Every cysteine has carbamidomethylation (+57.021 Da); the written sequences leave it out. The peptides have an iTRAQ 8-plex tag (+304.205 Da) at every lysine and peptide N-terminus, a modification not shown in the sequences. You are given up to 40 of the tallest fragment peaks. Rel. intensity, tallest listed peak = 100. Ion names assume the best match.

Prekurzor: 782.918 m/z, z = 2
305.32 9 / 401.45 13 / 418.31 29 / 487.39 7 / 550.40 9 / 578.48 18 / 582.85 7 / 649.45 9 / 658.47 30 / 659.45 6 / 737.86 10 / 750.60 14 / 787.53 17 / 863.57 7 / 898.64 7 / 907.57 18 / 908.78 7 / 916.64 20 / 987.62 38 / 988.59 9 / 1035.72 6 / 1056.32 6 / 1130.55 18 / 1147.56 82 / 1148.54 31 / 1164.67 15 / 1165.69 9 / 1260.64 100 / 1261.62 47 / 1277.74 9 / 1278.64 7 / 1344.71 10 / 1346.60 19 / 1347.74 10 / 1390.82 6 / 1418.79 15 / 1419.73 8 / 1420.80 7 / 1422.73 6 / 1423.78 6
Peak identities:
* 401.45 = y(3) +LLR
* 658.47 = y(5) +QE
* 787.53 = y(6) +E
* 916.64 = y(7) +E
* 987.62 = y(8) +A
* 1147.56 = y(9) +C
* 418.31 = b(1) +L
* 578.48 = b(2) +C
* 649.45 = b(3) +A
* 907.57 = b(5) +EE
* 1035.72 = b(6) +Q
* 1164.67 = b(7) +E
* 1277.74 = b(8) +L
* 1390.82 = b(9) +L
* 898.64 = y(7)-H2O
* 1130.55 = y(9)-NH3
* 1260.64 = b(8)-NH3
* 550.40 = a(2)
* 750.60 = a(4)
* 659.45 = y(5) M+1
* 988.59 = y(8) M+1
* 1148.54 = y(9) M+1
* 1165.69 = b(7) M+1
* 1261.62 = b(8)-NH3 M+1
* 1278.64 = b(8) M+1
Shortlist:
  LCAEEQELLR, firm, 99%
Monoisotopic mass: 1563.8233 Da
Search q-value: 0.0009
From protein: CDC16 cell division cycle 16 homolog (S. cerevisiae) (Cdc16, Q4V884)
Location: 193-202
Residues whose order the peaks leave open: none

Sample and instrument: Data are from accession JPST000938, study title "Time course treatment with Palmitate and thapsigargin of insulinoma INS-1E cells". The sample was prepared from Rattus rattus. Experimental condition: material: INS-1E insulinoma cells; strain: INS-1E. Digestion protease: trypsin. Run on LTQ Orbitrap Velos, fragmented with CID. The fragment scans are low resolution (about ±0.5 m/z).